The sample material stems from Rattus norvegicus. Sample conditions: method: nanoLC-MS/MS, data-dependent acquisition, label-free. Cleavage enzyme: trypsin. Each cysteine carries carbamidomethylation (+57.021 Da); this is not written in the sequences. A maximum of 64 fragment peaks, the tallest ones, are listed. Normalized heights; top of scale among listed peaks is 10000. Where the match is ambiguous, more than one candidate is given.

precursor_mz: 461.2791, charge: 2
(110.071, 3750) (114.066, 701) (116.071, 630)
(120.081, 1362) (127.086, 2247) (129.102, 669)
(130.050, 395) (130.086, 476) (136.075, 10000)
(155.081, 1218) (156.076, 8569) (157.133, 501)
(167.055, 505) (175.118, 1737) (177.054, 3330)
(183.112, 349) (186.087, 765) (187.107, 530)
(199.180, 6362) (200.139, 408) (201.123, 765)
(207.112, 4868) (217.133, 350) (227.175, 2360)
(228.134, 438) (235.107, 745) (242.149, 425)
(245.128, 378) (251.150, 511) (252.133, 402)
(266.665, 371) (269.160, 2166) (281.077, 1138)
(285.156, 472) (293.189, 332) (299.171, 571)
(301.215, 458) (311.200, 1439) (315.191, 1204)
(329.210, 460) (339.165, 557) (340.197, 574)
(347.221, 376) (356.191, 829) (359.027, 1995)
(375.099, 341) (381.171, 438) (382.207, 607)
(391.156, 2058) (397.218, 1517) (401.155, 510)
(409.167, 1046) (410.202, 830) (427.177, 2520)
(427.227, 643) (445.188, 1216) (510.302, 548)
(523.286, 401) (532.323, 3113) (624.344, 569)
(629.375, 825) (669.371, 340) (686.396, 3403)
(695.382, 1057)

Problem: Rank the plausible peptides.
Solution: LLANLGALH
Est. probability: 99%

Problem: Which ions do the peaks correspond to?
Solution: 156.076 (y1), 269.160 (y2), 340.197 (y3), 397.218 (y4), 510.302 (y5), 624.344 (y6), 695.382 (y7), 227.175 (b2), 251.150 (y2-H2O), 199.180 (a2), 242.149 (internal LGA), 285.156 (internal NLG), 299.171 (internal LAN), 356.191 (internal ANLG), 110.071 (immonium H)

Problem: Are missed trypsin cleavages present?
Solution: No missed sites.